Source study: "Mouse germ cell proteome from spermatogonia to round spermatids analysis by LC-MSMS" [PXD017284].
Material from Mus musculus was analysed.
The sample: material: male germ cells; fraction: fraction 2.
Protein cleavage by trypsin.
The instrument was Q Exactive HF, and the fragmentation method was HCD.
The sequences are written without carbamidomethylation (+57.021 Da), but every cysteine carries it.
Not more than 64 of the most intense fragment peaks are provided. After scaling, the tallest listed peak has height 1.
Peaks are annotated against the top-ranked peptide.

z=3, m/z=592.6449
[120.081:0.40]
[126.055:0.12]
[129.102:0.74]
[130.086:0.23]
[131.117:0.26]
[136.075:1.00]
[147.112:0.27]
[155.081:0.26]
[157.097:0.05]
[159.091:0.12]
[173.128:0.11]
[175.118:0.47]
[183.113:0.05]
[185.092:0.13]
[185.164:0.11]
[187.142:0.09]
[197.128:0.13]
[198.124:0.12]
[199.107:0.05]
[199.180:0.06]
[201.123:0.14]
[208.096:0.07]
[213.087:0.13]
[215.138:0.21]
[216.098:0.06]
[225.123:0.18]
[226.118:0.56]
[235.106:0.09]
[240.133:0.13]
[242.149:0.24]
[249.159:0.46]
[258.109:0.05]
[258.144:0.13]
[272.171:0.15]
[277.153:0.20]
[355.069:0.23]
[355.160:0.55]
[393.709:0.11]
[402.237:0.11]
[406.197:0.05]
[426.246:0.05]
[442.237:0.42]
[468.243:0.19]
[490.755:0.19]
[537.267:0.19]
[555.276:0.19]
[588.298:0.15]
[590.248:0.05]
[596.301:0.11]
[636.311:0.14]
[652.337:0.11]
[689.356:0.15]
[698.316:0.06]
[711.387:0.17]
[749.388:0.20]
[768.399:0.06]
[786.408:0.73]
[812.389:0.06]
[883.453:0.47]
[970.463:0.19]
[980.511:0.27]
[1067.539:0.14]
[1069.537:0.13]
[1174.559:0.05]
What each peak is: y1 175.118, y6 689.356, y7 786.408, y7++ 393.709, y8 883.453, y8++ 442.237, y9 980.511, y9++ 490.755, y10 1067.539, b2 242.149, b5 596.301, y7-H2O 768.399, b2-NH3 225.123, int. PQE 355.160, int. PQEI 468.243, int. PQEIS 555.276
Top candidate: LQPQEISPPPTANLDR
Est. probability: 0.99
Modified residues: none
Molecular formula: C77H126N22O26
Precursor error: -4.8 ppm
Explained intensity: 34%
Source protein: Focal adhesion kinase 1 (Ptk2, P34152)
Position in protein: 904-919
Protein's organism: Mus musculus
Observed mass: 1774.913 Da
Order not shown by the fragments: L1-Q2, P3-E5, T11-D15
Another precursor seems to contribute: YLETPGFSGDGAHALSR (3+, m/z 593.29): b2 277.153, b3 406.197, y7 711.387, y10 970.463, y12 1174.559